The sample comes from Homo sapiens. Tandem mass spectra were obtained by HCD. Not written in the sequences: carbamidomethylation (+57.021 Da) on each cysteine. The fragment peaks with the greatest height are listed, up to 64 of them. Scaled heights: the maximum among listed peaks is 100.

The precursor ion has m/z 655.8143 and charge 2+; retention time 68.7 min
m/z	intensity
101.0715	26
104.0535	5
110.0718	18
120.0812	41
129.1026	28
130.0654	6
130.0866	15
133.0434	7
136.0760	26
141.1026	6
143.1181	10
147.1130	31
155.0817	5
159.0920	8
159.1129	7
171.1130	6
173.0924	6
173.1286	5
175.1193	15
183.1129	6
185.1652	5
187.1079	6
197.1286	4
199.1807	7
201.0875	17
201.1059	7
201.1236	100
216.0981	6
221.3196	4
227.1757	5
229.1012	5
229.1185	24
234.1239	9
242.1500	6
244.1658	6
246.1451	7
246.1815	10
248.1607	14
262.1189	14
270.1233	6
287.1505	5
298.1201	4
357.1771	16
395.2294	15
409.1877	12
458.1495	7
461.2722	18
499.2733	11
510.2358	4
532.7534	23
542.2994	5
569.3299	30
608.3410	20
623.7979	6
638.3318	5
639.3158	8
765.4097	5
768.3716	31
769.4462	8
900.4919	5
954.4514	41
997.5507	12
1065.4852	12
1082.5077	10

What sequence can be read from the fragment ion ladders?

Precursor neutral mass is 1309.614 Da (m/z 655.8143, charge state 2+).

y ladder, starting at 19.018 for water plus a proton, read from the C-terminus:
y1 147.1130: +128.0952 = K
y2 246.1815: +99.0685 = V
y4 461.2722: +215.0907 = possibly N + T, or Q + S
y5 608.3410: +147.0688 = F
y6 768.3716: +160.0306 = C(+57.02)
y7 954.4514: +186.0798 = W
y8 1082.5077: +128.0563 = Q
Subtracting the last y ion from MH+: 228.11 = possibly D + L/I, or E + V

b series, read from the N-terminus, beginning at a proton (1.007):
b2 229.1185: +228.1112 = possibly D + L/I, or E + V, or M + P
b3 357.1771: +128.0586 = Q

So far the sequence reads <228.1112>QWCF<215.0907>VK, with masses in place of the unread parts.

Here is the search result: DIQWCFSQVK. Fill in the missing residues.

228.1112 = DI (calculated 228.111)
215.0907 = SQ (calculated 215.091)
Whole peptide: calculated 1309.613 Da, measured 1309.614.

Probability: 99%
Annotation:
m/z 101.0715: imm. Q
m/z 120.0812: imm. F
m/z 129.1026: y1-18
m/z 130.0866: y1-17
m/z 133.0434: imm. C(cam)
m/z 147.1130: y1
m/z 159.0920: imm. W
m/z 201.1236: a2
m/z 216.0981: int. SQ
m/z 229.1185: b2
m/z 242.1500: int. IQ
m/z 246.1815: y2
m/z 357.1771: b3
m/z 461.2722: y4
m/z 532.7534: y8-18^2
m/z 608.3410: y5
m/z 768.3716: y6
m/z 954.4514: y7
m/z 1065.4852: y8-17
m/z 1082.5077: y8